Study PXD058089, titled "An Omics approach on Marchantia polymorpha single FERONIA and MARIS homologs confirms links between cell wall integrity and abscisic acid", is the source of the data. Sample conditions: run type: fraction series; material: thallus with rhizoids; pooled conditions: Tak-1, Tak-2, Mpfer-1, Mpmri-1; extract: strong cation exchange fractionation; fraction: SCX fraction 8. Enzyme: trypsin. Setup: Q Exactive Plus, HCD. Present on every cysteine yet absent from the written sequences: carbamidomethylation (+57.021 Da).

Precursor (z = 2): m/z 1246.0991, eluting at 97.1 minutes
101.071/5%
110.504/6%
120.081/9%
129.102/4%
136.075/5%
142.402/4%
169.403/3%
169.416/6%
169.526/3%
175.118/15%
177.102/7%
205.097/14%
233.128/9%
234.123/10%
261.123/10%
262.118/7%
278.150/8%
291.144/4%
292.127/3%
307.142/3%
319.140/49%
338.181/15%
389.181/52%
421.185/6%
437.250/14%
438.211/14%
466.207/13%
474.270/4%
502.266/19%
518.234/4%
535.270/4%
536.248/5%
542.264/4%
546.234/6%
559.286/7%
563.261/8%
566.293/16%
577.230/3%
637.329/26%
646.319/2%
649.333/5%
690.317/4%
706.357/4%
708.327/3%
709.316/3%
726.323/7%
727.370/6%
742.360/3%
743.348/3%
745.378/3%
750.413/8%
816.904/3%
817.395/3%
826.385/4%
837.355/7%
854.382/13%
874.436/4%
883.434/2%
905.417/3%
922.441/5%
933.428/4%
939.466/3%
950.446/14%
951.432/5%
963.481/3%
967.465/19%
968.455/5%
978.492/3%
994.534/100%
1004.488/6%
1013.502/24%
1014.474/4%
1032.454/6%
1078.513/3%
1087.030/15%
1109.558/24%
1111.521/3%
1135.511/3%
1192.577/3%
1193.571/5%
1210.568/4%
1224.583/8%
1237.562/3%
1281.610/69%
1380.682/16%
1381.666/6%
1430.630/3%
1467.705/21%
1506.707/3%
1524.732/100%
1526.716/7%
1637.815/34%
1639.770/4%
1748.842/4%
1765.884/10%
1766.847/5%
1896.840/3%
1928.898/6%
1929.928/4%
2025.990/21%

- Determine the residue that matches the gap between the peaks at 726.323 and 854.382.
  Difference 128.059, in line with glutamine (Q) (residue mass 128.059).

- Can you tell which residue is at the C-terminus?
  Arginine, R.

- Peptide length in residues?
  Peptide length = 22 residues.

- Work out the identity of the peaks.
  175.118 y1, 338.181 y2, 437.250 y3, 566.293 y4, 637.329 y5, 750.413 y6, 994.534 y8, 1109.558 y9, 1224.583 y10, 1281.610 y11, 1380.682 y12, 1467.705 y13, 1524.732 y14, 1637.815 y15, 1765.884 y16, 883.434 y16²⁺, 2025.990 y18, 1013.502 y18²⁺, 1087.030 y19²⁺, 205.097 b2, 319.140 b3, 466.207 b4, 563.261 b5, 726.323 b6, 854.382 b7, 967.465 b8, 1111.521 b10, 1506.707 y14-H2O, 1748.842 y16-NH3, 874.436 y16-H2O²⁺, 1004.488 y18-H2O²⁺, 1078.513 y19-NH3²⁺, 546.234 b5-NH3, 837.355 b7-NH3, 950.446 b8-NH3, 1192.577 b11-H2O, 1193.571 b11-NH3, 177.102 a2, 291.144 a3, 438.211 a4, 826.385 a7, 939.466 a8, 233.128 internal PY-CO, 234.123 internal FN-CO, 261.123 internal PY, 262.118 internal FN, 292.127 internal YQ, 389.181 internal PYQ, 502.266 internal PYQI, 536.248 internal FPYQ, 559.286 internal PYQIG, 646.319 internal PYQIGS, 101.071 imm(Q), 120.081 imm(F), 136.075 imm(Y)

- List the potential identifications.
  GFNFPYQIGSVGDDPFLAEVYR, firm, 99%

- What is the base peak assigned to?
  The annotation at m/z 994.534 is y8, which stands for the last 8 residues (PFLAEVYR), charge 1+.

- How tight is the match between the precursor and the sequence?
  The calculated m/z is 1246.1001, so the error is -0.8 ppm.

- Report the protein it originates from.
  Protein phosphatase (AXG93_4225s1020, A0A176WRR0), residues 366 to 387.

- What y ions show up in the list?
  y1, y2, y3, y4, y5, y6, y8, y9, y10, y11, y12, y13, y14, y15, y16, y18 and y19.